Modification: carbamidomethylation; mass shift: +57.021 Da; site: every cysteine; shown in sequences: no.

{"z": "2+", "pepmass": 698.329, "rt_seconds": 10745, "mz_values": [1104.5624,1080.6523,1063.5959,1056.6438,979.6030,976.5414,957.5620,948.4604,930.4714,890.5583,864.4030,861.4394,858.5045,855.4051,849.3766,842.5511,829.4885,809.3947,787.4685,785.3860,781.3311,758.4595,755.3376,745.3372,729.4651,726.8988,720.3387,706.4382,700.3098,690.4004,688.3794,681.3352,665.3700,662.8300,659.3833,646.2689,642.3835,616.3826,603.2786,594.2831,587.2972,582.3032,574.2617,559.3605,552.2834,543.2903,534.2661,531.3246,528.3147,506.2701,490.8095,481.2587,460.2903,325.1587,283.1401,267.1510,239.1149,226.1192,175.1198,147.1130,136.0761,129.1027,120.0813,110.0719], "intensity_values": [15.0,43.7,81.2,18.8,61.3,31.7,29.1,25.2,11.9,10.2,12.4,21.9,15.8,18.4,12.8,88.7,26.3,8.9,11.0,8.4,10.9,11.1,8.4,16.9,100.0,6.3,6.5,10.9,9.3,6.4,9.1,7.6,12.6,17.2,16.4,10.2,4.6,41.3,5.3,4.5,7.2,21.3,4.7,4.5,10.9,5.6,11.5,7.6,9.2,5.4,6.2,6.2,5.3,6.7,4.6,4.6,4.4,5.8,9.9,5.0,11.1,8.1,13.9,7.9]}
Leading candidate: GNFESPFHFWK (0.90)
Theoretical neutral mass: 1394.6408 Da; Bond coverage: 3 of 10; Order not shown by the fragments: G1-E4, P6-W10
Peak identities:
147.1130 y1
861.4394 y6
948.4604 y7
129.1027 y1-H2O
930.4714 y7-H2O
110.0719 immonium H
120.0813 immonium F

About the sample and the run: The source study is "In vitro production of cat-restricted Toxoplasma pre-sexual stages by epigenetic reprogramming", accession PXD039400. Species listed for the study: Homo sapiens and Toxoplasma gondii RH. The proteins had been digested by trypsin. Measured on Q Exactive HF.